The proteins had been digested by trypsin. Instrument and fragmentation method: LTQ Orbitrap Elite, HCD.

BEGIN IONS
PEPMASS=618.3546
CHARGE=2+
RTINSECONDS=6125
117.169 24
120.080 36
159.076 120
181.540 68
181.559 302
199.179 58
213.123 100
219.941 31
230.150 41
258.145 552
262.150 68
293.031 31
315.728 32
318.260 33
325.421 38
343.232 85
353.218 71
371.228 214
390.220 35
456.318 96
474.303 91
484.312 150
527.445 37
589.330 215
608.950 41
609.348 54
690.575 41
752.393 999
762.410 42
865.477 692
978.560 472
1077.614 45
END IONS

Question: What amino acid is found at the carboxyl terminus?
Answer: Arginine, i.e. R.

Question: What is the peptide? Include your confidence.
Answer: TGVLLYDLVSR, 0.99

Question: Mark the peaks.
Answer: 262.150 = y2 | 474.303 = y4 | 589.330 = y5 | 752.393 = y6 | 865.477 = y7 | 978.560 = y8 | 159.076 = b2 | 258.145 = b3 | 371.228 = b4 | 484.312 = b5 | 353.218 = b4-H2O | 230.150 = a3 | 343.232 = a4 | 456.318 = a5 | 609.348 = p-H2O(2+)

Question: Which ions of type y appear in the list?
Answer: y2, y4, y5, y6, y7 and y8.